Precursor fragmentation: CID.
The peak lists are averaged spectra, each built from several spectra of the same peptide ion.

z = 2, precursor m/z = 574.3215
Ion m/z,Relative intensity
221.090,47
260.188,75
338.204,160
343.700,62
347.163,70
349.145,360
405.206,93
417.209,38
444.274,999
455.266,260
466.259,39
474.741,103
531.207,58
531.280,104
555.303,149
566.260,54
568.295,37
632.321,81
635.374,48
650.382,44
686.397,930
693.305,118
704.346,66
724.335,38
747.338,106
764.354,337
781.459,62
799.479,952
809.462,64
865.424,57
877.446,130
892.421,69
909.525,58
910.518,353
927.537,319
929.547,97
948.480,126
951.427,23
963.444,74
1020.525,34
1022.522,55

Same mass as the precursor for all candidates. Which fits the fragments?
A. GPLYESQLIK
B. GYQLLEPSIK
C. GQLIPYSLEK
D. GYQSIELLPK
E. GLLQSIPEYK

B, sequence GYQLLEPSIK. b and y ion matches: 1 for A, 9 for B, 0 for C, 4 for D and 0 for E.

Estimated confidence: 0.99
Peak annotations:
260.188: y2
444.274: y4
686.397: y6
343.700: y6++
799.479: y7
927.537: y8
221.090: b2
349.145: b3
704.346: b6
555.303: y5-H2O
781.459: y7-H2O
909.525: y8-H2O
910.518: y8-NH3
455.266: y8-H2O++
405.206: internal YQL